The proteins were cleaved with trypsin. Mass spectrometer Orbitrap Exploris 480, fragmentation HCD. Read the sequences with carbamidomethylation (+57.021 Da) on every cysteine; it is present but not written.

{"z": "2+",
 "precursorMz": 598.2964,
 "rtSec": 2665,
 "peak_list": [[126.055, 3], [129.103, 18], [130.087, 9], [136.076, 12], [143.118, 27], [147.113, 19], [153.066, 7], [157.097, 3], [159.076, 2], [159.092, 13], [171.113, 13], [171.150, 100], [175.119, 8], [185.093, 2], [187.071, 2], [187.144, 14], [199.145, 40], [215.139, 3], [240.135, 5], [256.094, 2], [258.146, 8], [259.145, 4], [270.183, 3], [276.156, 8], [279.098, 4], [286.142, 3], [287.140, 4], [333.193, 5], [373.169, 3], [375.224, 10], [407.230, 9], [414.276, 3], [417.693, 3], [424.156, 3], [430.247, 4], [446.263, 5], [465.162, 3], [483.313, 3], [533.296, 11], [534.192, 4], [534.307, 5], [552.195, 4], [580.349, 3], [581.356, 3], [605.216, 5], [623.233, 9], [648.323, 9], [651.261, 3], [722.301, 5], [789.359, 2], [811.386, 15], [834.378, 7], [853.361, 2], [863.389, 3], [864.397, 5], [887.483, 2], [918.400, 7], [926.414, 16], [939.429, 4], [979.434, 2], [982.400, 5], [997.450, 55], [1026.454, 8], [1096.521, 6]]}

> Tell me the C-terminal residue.
Lysine (K).

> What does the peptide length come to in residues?
Length: 11 residues.

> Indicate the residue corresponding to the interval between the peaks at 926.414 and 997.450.
The separation is 71.036, consistent with alanine (A) at residue mass 71.037.

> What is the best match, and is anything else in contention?
VVADYDSAVEK - near certain

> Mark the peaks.
171.150,a(2)
997.450,y(9)
199.145,b(2)
143.118,int. VA-CO
147.113,y(1)
129.103,y(1)-H2O
926.414,y(8)
811.386,y(7)
171.113,int. VA
136.076,immonium Y
533.296,y(5)
375.224,y(3)
648.323,y(6)
130.087,y(1)-NH3
258.146,y(2)-H2O
276.156,y(2)
1096.521,y(10)
446.263,y(4)
279.098,int. DY
465.162,int. ADYD
286.142,int. VAD
270.183,b(3)
159.076,int. SA
979.434,y(9)-H2O
187.071,int. AD

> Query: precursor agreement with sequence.
The error is +1.2 ppm relative to the theoretical m/z of 598.2957.

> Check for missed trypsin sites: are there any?
The peptide contains none.

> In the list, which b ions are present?
b2 and b3.